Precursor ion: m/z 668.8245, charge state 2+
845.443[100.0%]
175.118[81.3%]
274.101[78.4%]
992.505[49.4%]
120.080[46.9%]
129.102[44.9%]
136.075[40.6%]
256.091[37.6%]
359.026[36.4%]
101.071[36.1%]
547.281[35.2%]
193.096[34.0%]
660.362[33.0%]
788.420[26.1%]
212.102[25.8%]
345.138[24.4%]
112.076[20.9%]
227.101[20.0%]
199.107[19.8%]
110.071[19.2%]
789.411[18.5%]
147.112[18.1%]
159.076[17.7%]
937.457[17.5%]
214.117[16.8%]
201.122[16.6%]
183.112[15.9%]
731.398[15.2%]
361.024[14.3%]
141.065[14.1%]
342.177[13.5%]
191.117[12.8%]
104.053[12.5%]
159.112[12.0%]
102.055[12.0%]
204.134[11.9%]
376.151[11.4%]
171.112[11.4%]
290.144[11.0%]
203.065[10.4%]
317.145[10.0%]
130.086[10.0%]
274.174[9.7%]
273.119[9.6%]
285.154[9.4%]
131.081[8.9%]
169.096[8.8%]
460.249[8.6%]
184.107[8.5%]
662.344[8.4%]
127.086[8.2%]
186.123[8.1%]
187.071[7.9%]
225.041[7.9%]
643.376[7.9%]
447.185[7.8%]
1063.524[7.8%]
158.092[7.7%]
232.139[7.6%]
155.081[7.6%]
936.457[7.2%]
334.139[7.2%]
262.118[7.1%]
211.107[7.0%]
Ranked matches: {"ASDAFGGALSAVDR": "99%"}
Modified residues: none
Theoretical neutral mass: 1335.6419 Da
Precursor error: -5.6 ppm
Share of listed intensity explained: 54%
Backbone bonds with an ion: 11 of 13
Observed mass: 1335.634 Da
Order not shown by the fragments: A1-S2, A11-V12
Explained peaks: imm. F at 120.080, a2 at 131.081, b2-H2O at 141.065, y1-NH3 at 158.092, b2 at 159.076, int(AV) at 171.112, y1 at 175.118, int(LS-H2O) at 183.112, int(DA) at 187.071, int(LS) at 201.122, int(SD) at 203.065, b3-H2O at 256.091, int(FGG) at 262.118, y2-NH3 at 273.119, b3 at 274.101, y2 at 290.144, a4 at 317.145, int(DAF) at 334.139, b4 at 345.138, y4 at 460.249, y5 at 547.281, y6 at 660.362, y7 at 731.398, y8 at 788.420, y9 at 845.443, y10 at 992.505

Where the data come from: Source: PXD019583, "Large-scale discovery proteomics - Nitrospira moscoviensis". The origin of the sample is Nitrospira moscoviensis. Sample details: run type: fraction series; strain: M-1; genome: NZ_CP011801.1; material: cells; medium: NOB mineral salts medium with nitrite; setting: membrane bioreactor, steady state; extract: soluble protein fraction, high pH reversed-phase fractionated; fraction: high pH fraction 4. The enzyme used for digestion was trypsin. Recorded on Q Exactive.